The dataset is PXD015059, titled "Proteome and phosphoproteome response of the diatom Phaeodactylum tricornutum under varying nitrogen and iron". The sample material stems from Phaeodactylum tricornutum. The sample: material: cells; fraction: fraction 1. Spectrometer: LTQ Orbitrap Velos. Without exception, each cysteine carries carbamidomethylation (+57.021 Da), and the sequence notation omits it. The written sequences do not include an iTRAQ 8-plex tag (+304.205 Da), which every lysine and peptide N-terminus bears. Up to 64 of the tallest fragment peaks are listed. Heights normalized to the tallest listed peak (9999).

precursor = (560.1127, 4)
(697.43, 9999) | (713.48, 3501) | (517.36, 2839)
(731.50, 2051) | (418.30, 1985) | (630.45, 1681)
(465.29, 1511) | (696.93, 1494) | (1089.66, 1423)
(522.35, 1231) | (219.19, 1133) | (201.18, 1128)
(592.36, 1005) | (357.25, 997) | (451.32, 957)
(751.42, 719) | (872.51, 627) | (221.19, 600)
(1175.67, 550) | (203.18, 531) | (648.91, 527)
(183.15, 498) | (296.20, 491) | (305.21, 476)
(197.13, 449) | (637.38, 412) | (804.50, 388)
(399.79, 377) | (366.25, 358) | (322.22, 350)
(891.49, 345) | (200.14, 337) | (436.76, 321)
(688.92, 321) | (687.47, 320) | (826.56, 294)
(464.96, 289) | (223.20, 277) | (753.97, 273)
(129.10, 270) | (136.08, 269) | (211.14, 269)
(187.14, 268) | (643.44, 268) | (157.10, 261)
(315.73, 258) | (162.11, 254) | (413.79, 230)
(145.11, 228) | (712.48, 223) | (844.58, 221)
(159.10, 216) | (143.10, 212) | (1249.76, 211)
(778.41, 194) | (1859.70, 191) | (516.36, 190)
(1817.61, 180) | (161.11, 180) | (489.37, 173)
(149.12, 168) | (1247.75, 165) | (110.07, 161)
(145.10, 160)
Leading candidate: LVLTIPLKNDAK (prob. 99%)
Molecular formula: C82[13C]21H181N24[15N]3O26
Bond coverage: 11 of 11
Measured neutral mass: 2236.422 Da
Matched peaks:
m/z 697.43: y7++
m/z 713.48: b4-H2O
m/z 517.36: b2
m/z 731.50: b4
m/z 418.30: b1
m/z 630.45: b3
m/z 465.29: y7+++
m/z 522.35: y2
m/z 592.36: y5++
m/z 451.32: y1
m/z 751.42: y4
m/z 872.51: internal-PLKND
m/z 648.91: y6++
m/z 183.15: internal-IP-CO
m/z 305.21: tag ion
m/z 637.38: y3
m/z 804.50: y9++
m/z 688.92: y7-NH3++
m/z 826.56: b5-H2O
m/z 753.97: y8++
m/z 211.14: internal-IP
m/z 643.44: internal-PLK
m/z 844.58: b5
m/z 489.37: a2